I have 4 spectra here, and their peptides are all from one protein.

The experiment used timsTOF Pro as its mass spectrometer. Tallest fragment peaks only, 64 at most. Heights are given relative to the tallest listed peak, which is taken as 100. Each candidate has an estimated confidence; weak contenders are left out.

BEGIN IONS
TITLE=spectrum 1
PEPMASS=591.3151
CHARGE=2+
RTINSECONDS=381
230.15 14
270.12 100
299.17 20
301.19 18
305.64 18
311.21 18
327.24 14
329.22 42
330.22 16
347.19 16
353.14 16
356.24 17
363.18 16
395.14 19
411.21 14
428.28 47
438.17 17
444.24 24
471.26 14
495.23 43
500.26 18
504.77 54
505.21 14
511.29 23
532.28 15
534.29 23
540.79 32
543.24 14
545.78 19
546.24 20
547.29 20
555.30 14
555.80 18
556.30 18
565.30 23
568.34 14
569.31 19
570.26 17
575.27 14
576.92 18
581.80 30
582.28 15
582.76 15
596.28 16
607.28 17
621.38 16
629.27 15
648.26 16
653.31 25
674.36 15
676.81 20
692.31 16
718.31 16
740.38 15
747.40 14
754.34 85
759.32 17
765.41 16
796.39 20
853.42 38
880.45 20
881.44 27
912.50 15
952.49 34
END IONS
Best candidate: TKVVTGTPQHN (99%)
Interpreted peaks: 230.15 (b2) | 270.12 (y2) | 311.21 (b3-H2O) | 327.24 (internal-KVV) | 329.22 (b3) | 363.18 (internal-PQH) | 428.28 (b4) | 495.23 (y4) | 532.28 (y10-NH3^2+) | 540.79 (y10^2+) | 568.34 (b6-H2O) | 596.28 (y5) | 653.31 (y6) | 754.34 (y7) | 853.42 (y8) | 912.50 (b9) | 952.49 (y9)

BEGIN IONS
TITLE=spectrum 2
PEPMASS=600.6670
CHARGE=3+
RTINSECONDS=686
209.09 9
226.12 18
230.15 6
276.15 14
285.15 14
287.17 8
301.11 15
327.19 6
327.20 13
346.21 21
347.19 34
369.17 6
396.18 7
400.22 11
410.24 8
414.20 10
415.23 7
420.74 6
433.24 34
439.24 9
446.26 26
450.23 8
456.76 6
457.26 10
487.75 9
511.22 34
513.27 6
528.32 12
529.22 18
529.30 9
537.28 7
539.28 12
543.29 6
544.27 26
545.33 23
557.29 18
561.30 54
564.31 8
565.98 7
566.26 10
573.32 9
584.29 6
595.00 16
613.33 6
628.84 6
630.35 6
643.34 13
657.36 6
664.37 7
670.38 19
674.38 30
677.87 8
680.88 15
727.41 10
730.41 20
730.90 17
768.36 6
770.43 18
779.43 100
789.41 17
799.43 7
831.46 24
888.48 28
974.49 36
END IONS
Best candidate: NKPTKTELGTGQVVAEK (99%)
Interpreted peaks: 226.12 (b2-NH3) | 230.15 (internal-TK) | 276.15 (y2) | 285.15 (internal-GQV) | 327.19 (b6-NH3^2+) | 327.20 (internal-KPT) | 347.19 (y3) | 400.22 (b7^2+) | 446.26 (y4) | 456.76 (b8^2+) | 545.33 (y5) | 557.29 (y11-NH3^2+) | 564.31 (b11^2+) | 595.00 (precursor-NH3^3+) | 670.38 (b6) | 677.87 (b13^2+) | 727.41 (b14^2+) | 730.41 (y7) | 730.90 (y14^2+) | 770.43 (y15-H2O^2+) | 779.43 (y15^2+) | 799.43 (b7) | 831.46 (y8) | 888.48 (y9)

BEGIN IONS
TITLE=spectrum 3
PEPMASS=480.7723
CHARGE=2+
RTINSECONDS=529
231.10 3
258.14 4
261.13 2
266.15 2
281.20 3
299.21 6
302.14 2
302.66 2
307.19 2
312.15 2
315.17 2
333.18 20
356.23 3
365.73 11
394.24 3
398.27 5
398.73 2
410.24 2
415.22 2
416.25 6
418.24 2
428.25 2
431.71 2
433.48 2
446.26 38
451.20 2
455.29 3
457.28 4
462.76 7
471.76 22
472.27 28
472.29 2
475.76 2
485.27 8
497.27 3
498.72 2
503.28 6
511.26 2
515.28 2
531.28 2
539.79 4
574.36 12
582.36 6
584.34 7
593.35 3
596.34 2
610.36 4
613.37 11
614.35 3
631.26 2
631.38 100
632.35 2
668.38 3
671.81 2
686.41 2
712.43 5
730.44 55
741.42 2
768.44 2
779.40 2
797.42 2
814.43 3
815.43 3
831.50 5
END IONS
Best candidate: ETVGKLGEK (99%)
Interpreted peaks: 231.10 (b2) | 258.14 (b5^2+) | 299.21 (internal-GKL) | 307.19 (y6-H2O^2+) | 312.15 (b3-H2O) | 315.17 (y3-H2O) | 333.18 (y3) | 365.73 (y7^2+) | 398.27 (internal-VGKL) | 416.25 (y8^2+) | 428.25 (y4-H2O) | 446.26 (y4) | 471.76 (precursor-H2O^2+) | 472.27 (precursor-NH3^2+) | 497.27 (b5-H2O) | 515.28 (b5) | 574.36 (y5) | 610.36 (b6-H2O) | 613.37 (y6-H2O) | 614.35 (y6-NH3) | 631.38 (y6) | 712.43 (y7-H2O) | 730.44 (y7) | 814.43 (b8) | 815.43 (b8 13C) | 831.50 (y8)

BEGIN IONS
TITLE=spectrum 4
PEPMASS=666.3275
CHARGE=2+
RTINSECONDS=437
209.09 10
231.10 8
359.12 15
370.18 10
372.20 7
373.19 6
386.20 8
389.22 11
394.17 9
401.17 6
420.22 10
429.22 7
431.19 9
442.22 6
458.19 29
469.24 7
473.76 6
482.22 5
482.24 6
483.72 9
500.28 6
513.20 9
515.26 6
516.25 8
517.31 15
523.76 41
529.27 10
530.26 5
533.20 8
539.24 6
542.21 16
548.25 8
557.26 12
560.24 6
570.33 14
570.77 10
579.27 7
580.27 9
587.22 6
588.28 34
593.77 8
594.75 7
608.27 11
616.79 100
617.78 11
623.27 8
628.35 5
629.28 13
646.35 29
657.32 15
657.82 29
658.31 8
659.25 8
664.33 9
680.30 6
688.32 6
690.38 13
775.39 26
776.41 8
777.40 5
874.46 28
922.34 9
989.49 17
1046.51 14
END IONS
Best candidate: VGEGDVEEKQNK (99%)
Interpreted peaks: 359.12 (internal-GEGD) | 386.20 (internal-EKQ) | 401.17 (internal-EGDV) | 429.22 (y7-NH3^2+) | 458.19 (b5) | 517.31 (y4) | 523.76 (y9^2+) | 557.26 (b6) | 588.28 (y10^2+) | 616.79 (y11^2+) | 646.35 (y5) | 657.32 (precursor-H2O^2+) | 775.39 (y6) | 874.46 (y7) | 989.49 (y8) | 1046.51 (y9)

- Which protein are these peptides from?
  Seed biotin-containing protein SBP65 (LOC101504303, A0A1S2XET4, Cicer arietinum).

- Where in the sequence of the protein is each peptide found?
  TKVVTGTPQHN (138-148), NKPTKTELGTGQVVAEK (148-164), ETVGKLGEK (498-506), VGEGDVEEKQNK (628-639).

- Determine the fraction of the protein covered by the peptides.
  7% coverage, from 48 of 667 residues.